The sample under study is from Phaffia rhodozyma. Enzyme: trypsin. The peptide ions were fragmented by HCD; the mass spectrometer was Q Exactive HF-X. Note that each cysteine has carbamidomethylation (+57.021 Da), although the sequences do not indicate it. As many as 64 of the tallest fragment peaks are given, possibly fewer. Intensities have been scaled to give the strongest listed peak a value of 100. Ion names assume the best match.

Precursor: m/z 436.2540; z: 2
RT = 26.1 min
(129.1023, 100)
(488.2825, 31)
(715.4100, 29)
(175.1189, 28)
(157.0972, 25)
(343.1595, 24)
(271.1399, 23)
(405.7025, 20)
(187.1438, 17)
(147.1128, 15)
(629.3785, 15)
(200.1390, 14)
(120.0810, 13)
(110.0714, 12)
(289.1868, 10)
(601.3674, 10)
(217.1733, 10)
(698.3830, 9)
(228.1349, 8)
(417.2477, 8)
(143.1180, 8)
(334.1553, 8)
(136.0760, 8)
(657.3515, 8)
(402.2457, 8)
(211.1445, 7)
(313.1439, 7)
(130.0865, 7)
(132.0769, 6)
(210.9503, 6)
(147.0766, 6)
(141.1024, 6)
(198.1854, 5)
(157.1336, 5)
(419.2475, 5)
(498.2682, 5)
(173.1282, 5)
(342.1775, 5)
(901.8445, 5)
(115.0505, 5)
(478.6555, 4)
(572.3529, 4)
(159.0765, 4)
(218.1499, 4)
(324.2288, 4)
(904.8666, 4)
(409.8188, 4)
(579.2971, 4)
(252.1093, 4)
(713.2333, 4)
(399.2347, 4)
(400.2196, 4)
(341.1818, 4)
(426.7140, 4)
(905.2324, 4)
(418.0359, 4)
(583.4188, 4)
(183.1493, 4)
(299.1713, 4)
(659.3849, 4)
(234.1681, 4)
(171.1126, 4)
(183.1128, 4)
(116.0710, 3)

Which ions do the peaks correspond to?
y1 +K 147.1128
y2 +A 218.1499
y3 +A 289.1868
y4 +Q 417.2477
y5 +A 488.2825
y6 +L 601.3674
y7 +N 715.4100
b2 +GV 157.0972
b3 +N 271.1399
y1-NH3 130.0865
y2-H2O 200.1390
y4-H2O 399.2347
y4-NH3 400.2196
y7-NH3 698.3830
a2 129.1023
NL internal 228.1349
NLA internal 299.1713
AQAA internal 342.1775

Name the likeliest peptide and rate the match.
GVNLAQAAK
Match confidence: 0.99

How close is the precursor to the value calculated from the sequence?
From the calculated m/z, 436.2534, an error of +1.3 ppm follows.